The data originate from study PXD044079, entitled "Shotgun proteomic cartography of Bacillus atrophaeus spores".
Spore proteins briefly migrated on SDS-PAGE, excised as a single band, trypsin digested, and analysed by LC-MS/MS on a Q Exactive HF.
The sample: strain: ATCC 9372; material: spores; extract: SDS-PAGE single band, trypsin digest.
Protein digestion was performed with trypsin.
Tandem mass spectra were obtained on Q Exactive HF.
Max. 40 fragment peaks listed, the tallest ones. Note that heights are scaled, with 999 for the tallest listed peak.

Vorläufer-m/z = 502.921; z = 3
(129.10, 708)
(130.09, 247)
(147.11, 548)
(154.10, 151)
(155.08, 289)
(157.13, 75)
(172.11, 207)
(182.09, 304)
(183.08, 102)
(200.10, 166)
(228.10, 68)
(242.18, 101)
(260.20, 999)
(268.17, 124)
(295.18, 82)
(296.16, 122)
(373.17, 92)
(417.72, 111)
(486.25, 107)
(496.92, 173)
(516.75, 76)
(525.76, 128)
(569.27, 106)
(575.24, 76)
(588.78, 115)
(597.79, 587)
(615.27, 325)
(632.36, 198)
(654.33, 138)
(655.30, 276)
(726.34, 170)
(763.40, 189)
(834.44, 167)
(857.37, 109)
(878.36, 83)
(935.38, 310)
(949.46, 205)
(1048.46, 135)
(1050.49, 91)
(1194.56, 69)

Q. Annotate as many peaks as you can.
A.
129.10 → y1-18
130.09 → y1-17
147.11 → y1
172.11 → a2
182.09 → b2-18
183.08 → b2-17
200.10 → b2
242.18 → y2-18
260.20 → y2
295.18 → b3-18
296.16 → b3-17
373.17 → KED internal
417.72 → y7(2+)
486.25 → y4-18
496.92 → p-18(3+)
516.75 → y9-18(2+)
525.76 → y9(2+)
569.27 → y10(2+)
588.78 → y11-18(2+)
597.79 → y11(2+)
615.27 → b12-18(2+)
632.36 → y5
654.33 → y12(2+)
655.30 → b7-18
726.34 → b8-18
763.40 → y6
834.44 → y7
949.46 → y8
1194.56 → y11

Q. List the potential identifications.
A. {"QAIGSTDAMKEDLK": 0.99}

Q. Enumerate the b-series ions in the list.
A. b2.